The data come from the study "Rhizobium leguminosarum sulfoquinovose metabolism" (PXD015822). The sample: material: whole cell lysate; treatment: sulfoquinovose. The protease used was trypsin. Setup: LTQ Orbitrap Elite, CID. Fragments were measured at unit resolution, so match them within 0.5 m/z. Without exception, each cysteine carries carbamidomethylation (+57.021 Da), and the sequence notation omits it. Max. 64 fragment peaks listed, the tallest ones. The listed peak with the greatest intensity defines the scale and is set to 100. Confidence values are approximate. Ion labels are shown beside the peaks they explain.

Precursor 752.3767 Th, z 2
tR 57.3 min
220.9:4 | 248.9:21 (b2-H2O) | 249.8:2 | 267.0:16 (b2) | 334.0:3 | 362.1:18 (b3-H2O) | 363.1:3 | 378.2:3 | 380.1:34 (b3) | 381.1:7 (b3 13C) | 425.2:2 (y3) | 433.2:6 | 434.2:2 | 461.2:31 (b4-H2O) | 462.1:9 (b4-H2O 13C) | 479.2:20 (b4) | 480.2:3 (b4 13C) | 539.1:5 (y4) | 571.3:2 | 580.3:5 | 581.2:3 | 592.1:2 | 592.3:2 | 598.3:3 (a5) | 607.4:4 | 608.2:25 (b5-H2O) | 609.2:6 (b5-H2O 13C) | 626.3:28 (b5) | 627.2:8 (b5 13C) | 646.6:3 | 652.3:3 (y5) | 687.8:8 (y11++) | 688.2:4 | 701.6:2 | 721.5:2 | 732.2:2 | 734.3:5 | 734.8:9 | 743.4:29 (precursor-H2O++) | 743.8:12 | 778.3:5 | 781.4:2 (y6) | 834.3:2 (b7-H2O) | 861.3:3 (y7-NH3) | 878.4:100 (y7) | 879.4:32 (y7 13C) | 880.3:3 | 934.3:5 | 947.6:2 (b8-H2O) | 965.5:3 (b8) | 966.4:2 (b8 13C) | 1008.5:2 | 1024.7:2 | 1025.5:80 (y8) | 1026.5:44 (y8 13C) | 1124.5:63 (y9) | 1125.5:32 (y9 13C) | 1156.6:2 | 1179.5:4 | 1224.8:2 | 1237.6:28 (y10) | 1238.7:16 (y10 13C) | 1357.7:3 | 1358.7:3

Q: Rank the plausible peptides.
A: EHIVFPEINYDK
ID confidence: confident

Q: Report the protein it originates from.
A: Large ribosomal subunit protein uL5 (rplE, A0A4Q1U852, Rhizobium leguminosarum), residues 140 to 151; the same sequence is also encoded elsewhere (other genes: 1).

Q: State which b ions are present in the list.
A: b2, b3, b4, b5 and b8.

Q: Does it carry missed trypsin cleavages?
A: There are none.